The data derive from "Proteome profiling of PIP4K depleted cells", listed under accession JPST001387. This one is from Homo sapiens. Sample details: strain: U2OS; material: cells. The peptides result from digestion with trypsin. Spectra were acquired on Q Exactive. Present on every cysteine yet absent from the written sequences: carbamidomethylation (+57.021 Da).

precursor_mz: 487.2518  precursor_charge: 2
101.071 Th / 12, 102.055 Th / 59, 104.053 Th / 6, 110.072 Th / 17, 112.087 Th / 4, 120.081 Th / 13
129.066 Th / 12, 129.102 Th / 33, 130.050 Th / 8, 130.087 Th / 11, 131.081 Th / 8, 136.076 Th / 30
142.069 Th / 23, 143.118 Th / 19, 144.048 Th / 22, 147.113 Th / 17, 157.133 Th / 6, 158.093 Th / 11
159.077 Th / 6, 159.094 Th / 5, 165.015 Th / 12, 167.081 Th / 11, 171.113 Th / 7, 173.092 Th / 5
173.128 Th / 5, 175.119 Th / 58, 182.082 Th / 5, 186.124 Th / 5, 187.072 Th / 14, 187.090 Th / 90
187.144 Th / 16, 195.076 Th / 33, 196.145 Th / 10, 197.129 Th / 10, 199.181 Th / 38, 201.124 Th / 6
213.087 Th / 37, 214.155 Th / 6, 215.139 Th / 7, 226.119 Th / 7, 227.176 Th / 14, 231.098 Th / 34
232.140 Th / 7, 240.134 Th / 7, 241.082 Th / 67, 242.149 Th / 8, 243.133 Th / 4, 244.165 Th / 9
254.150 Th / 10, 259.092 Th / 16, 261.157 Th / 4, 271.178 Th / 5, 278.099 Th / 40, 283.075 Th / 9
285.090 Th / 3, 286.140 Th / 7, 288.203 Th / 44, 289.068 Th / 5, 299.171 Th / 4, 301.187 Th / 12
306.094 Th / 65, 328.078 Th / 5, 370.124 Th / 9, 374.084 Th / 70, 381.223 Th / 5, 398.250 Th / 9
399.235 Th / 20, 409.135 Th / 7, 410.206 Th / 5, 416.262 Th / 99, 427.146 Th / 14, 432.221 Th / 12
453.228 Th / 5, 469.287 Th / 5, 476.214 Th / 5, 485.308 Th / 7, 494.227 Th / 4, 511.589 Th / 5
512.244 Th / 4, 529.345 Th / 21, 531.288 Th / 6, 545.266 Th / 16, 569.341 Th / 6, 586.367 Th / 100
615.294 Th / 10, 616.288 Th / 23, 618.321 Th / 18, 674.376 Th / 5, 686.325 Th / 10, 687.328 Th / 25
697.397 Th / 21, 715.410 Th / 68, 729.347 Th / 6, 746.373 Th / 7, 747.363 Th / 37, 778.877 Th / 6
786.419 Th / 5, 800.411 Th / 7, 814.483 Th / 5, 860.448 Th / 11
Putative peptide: EEEGIQLR, moderate, 65%; or EEEGLQLR, very weak, 30%
Mass alone cannot separate the I and L versions.
Neutral mass: 972.489 Da
Peak labels under the best match: 101.071 (imm Q), 102.055 (a1), 112.087 (imm R-NH3), 158.093 (y1-NH3), 175.119 (y1), 231.098 (a2), 241.082 (b2-H2O), 259.092 (b2), 271.178 (y2-NH3), 288.203 (y2), 299.171 (internal GIQ), 370.124 (b3-H2O), 398.250 (y3-H2O), 399.235 (y3-NH3), 416.262 (y3), 427.146 (b4-H2O), 529.345 (y4), 569.341 (y5-NH3), 586.367 (y5), 697.397 (y6-H2O), 715.410 (y6)